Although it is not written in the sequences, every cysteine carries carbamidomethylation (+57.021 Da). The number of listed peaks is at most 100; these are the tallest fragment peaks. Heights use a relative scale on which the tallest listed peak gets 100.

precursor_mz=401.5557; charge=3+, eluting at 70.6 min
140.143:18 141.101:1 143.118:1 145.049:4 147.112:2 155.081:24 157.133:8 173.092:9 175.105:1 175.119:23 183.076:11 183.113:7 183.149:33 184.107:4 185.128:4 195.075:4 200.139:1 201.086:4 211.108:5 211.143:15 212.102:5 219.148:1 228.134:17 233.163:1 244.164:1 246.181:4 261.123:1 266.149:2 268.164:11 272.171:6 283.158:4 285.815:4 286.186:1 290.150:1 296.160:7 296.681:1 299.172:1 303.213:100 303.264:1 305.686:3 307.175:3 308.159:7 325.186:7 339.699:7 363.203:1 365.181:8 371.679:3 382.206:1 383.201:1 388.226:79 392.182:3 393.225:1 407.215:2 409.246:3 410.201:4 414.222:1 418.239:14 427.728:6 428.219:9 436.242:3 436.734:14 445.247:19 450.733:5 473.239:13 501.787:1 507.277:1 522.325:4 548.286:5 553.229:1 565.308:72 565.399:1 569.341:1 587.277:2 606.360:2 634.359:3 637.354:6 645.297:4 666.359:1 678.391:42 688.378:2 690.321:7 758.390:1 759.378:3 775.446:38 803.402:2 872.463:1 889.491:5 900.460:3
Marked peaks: int. AI-CO (157.133), a2 (173.092), y1 (175.119), b2-H2O (183.076), int. PL-CO (183.149), int. NP-CO (184.107), int. AI (185.128), int. IN-CO (200.139), b2 (201.086), int. PL (211.143), int. NP (212.102), int. IN (228.134), y4++ (283.158), y2-NH3 (286.186), b3-H2O (296.160), int. AIN (299.172), y2 (303.213), int. INP (325.186), y5++ (339.699), y6++ (388.226), b4-H2O (410.201), y3 (418.239), b4 (428.219), y7-H2O++ (436.242), y7-NH3++ (436.734), y7++ (445.247), int. PLFD (473.239), y8++ (501.787), y4-NH3 (548.286), y4 (565.308), y5 (678.391), y6 (775.446), y7-NH3 (872.463), y7 (889.491)
Peptide call: EAINPLFDKR, 99%
Chemical formula: C54H87N15O16
Intensity explained: 75%
Cleavages seen: 8 of 9

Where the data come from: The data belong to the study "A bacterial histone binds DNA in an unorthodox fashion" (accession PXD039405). Sample conditions: organism: Bdellovibrio bacteriovorus; material: cells; extract: whole cell extract; method: Q Exactive, HCD, 120 min gradient. Peptides were generated by digestion with trypsin. Fragmentation used: HCD.